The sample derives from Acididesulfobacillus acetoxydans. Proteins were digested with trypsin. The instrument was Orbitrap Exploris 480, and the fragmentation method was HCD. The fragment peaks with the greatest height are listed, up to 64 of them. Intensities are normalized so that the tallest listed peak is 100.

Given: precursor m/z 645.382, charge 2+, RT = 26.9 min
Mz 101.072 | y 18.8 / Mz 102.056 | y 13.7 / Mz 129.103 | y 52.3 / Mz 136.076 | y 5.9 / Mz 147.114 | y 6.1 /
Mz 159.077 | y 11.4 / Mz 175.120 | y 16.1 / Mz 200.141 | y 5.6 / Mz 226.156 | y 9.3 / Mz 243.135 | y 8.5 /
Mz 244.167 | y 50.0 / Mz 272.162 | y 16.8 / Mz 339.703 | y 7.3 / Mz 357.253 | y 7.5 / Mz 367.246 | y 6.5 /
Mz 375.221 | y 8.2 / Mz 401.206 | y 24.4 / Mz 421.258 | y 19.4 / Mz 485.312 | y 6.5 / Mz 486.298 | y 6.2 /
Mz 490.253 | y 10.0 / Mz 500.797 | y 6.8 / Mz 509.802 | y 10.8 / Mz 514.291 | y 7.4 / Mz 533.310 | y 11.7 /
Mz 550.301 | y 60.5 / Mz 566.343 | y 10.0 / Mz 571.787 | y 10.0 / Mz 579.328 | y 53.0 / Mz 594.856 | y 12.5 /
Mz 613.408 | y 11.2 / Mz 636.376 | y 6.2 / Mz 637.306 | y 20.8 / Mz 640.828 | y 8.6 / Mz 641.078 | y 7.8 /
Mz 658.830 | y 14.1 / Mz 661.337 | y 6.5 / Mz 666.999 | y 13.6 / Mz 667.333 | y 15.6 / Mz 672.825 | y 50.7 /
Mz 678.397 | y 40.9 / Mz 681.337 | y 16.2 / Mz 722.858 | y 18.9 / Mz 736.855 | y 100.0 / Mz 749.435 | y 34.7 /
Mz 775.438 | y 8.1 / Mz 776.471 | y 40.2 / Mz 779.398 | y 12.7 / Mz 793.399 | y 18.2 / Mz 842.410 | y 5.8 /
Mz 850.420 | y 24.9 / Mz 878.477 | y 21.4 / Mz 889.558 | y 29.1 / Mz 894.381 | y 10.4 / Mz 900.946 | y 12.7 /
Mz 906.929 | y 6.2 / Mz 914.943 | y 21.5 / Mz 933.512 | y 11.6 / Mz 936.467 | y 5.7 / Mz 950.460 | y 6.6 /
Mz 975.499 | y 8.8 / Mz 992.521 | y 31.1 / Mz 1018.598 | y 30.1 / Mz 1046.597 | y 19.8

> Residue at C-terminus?
K, that is, lysine.

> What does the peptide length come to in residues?
Residue count: 11.

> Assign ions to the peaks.
101.072 (imm(Q)); 102.056 (imm(E)); 129.103 (y1-H2O+); 136.076 (imm(Y)); 147.114 (y1+); 159.077 (b2+); 226.156 (y2-H2O+); 244.167 (y2+); 272.162 (b3+); 357.253 (y3+); 401.206 (b4+); 485.312 (y4+); 486.298 (a5+); 500.797 (y8-H2O++); 509.802 (y8++); 514.291 (b5+); 533.310 (int IYKQ); 566.343 (y9++); 594.856 (y10++); 613.408 (y5+); 636.376 (prec-H2O++); 776.471 (y6+); 889.558 (y7+); 933.512 (b8+); 1018.598 (y8+); 1046.597 (b9+)

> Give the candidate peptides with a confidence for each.
- TGLEIYKQLPK, high, 99%

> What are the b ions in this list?
b2, b3, b4, b5, b8 and b9.

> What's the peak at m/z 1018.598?
The ion observed at m/z 1018.598 is y8+. It represents the last 8 residues (EIYKQLPK), charge 1+.